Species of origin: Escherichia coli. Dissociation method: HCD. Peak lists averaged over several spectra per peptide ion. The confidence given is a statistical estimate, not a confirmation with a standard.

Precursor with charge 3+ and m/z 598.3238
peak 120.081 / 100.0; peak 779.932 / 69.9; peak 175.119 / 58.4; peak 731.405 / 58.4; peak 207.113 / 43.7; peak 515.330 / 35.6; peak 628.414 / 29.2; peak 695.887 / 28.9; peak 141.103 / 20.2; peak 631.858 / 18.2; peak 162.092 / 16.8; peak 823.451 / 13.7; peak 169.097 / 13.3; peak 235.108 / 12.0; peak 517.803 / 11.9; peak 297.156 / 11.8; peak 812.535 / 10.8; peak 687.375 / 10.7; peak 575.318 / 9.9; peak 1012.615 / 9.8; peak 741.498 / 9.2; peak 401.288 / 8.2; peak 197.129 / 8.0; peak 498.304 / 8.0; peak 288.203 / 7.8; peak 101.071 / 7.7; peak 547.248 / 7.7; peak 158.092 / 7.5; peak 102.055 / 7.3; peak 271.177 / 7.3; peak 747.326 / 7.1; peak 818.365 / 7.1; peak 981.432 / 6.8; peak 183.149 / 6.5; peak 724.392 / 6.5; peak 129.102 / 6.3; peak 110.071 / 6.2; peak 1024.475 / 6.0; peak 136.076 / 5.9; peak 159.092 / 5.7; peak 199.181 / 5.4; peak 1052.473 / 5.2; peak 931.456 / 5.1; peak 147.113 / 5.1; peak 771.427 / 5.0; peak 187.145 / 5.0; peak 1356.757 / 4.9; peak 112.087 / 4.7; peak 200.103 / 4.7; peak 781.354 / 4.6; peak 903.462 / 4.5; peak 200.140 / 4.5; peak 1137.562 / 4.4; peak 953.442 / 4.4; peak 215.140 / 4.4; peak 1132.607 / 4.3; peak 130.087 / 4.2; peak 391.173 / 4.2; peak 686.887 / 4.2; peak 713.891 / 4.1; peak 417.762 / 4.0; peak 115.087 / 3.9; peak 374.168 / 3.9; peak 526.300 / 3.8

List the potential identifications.
FSPAQLDAEALINLLR with a sodium ion in place of a proton (+21.982 Da); the site is not settled
Probability: 0.99

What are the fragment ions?
Imm-F (120.081), y14²⁺ (779.932), y1 (175.119), y13²⁺ (731.405), a2 (207.113), y4 (515.330), y5 (628.414), y12²⁺ (695.887), int. PA-CO (141.103), y11²⁺ (631.858), y15²⁺ (823.451), int. PA (169.097), b2 (235.108), int. PAQ (297.156), y7 (812.535), y12-NH3²⁺ (687.375), y10²⁺ (575.318), y9 (1012.615), y6 (741.498), y3 (401.288), y4-NH3 (498.304), y2 (288.203), Imm-Q (101.071), int. PAQLD(+21.98) (547.248), y1-NH3 (158.092), Imm-E (102.055), y2-NH3 (271.177), b9 (981.432), a10 (1024.475), b10 (1052.473), Imm-R-NH3 (112.087), int. AQ (200.103), b7 (781.354), a9 (953.442), y10-NH3 (1132.607), y12-H2O²⁺ (686.887)

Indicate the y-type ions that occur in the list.
y1, y2, y3, y4, y5, y6, y7, y9, y10, y11, y12, y13, y14 and y15.

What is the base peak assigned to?
m/z 120.081 is labelled Imm-F, which refers to the immonium ion of phenylalanine.

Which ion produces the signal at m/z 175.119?
m/z 175.119 is due to y1, that is, the last residue (R), charge 1+.